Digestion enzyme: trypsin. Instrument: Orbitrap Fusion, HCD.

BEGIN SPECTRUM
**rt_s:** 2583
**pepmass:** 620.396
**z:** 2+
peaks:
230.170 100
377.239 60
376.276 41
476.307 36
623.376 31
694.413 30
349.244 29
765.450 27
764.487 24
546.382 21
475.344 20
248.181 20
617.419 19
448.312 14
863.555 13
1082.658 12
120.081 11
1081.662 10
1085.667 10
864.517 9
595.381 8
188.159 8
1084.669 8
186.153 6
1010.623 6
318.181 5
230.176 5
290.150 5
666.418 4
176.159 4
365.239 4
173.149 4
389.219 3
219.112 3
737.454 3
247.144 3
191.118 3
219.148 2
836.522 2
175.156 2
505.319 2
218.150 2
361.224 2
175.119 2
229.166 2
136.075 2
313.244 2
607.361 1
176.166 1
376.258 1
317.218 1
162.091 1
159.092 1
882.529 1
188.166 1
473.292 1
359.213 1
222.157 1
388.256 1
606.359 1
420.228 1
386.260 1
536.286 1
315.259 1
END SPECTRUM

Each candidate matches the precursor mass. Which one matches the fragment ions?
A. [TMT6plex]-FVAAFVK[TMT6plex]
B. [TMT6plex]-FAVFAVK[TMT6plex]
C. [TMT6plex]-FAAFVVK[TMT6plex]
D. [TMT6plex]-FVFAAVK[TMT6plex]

Answer: D
Matches (b and y ions) = 8 for A, 8 for B, 6 for C and 12 for D.

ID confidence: 0.99
Annotation: 376.276: y1, 475.344: y2, 546.382: y3, 617.419: y4, 764.487: y5, 863.555: y6, 377.239: b1, 476.307: b2, 623.376: b3, 694.413: b4, 765.450: b5, 864.517: b6, 349.244: a1, 448.312: a2, 595.381: a3, 666.418: a4, 737.454: a5, 836.522: a6, 191.118: FA-CO internal, 219.112: FA internal, 219.148: VF-CO internal, 247.144: VF internal, 290.150: FAA internal, 318.181: VFA internal, 389.219: VFAA internal, 120.081: F immonium, 230.170: intact tag